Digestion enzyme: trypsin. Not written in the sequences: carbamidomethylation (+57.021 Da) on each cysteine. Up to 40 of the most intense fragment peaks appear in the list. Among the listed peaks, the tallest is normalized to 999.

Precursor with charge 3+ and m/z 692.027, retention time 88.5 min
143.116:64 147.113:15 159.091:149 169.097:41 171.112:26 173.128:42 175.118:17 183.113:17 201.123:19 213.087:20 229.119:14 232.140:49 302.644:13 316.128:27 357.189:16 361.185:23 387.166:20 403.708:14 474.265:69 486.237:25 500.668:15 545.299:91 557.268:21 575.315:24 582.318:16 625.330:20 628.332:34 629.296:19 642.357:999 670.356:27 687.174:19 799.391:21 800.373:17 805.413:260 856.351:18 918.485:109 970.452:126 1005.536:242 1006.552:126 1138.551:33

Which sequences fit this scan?
#1 AVWEALENGVSLYPALEGR | 99%

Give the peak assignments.
143.116 = a_2, 159.091 = W immonium, 169.097 = internal PA, 171.112 = b_2, 173.128 = internal SL-CO, 175.118 = y_1, 183.113 = internal SL-H2O, 201.123 = internal SL, 232.140 = y_2, 316.128 = internal WE, 357.189 = b_3, 361.185 = y_3, 387.166 = internal WEA, 474.265 = y_4, 486.237 = b_4, 545.299 = y_5, 557.268 = b_5, 625.330 = y_6-NH3, 642.357 = y_6, 670.356 = b_6, 799.391 = b_7, 805.413 = y_7, 970.452 = b_9, 1005.536 = y_9, 1138.551 = b_11-H2O

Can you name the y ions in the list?
y1, y2, y3, y4, y5, y6, y7 and y9.

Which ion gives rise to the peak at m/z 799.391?
m/z 799.391: b_7, the first 7 residues (AVWEALE), charge 1+.